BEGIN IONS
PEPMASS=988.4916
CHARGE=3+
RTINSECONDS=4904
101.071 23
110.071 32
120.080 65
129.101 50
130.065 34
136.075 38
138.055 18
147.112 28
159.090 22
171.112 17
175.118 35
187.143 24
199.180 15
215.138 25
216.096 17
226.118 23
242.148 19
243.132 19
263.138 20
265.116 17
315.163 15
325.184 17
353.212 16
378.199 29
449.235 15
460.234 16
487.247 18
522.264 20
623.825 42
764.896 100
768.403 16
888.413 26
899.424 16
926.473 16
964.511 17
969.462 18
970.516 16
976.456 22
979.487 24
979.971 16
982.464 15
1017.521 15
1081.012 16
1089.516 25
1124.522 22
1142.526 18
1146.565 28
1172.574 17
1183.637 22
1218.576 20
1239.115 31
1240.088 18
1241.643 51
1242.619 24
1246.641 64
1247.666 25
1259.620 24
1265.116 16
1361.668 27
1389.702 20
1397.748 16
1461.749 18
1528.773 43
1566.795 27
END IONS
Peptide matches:
1) ATTNVWLQVEGQQFDPNASK(+114.04)LAFER | 90%
Mass error: -1.5 ppm
Share of listed intensity explained: 28%
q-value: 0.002
Peak assignments: imm F 120.080, y10 1246.641, y10²⁺ 623.825, y1 175.118, y20²⁺ 1239.115, y11 1361.668, y18²⁺ 1089.516, y3²⁺ 226.118, imm Q 101.071, imm W 159.090, y4 522.264, b5 487.247, y7 964.511, y18-NH3²⁺ 1081.012, b7-H2O 768.403, internal-TNV 315.163

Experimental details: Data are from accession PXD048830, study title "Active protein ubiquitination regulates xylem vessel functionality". The sample is from Arabidopsis thaliana. Experimental condition: material: seedling; treatment: dexamethasone (DEX); dose: 10 uM; time: 6 h; medium: Murashige and Skoog medium; extract: ubiquitin remnant (K-ε-GG) peptide immunoprecipitation. The digesting enzyme was trypsin. Instrument used: Q Exactive Plus. Fragmentation used: HCD.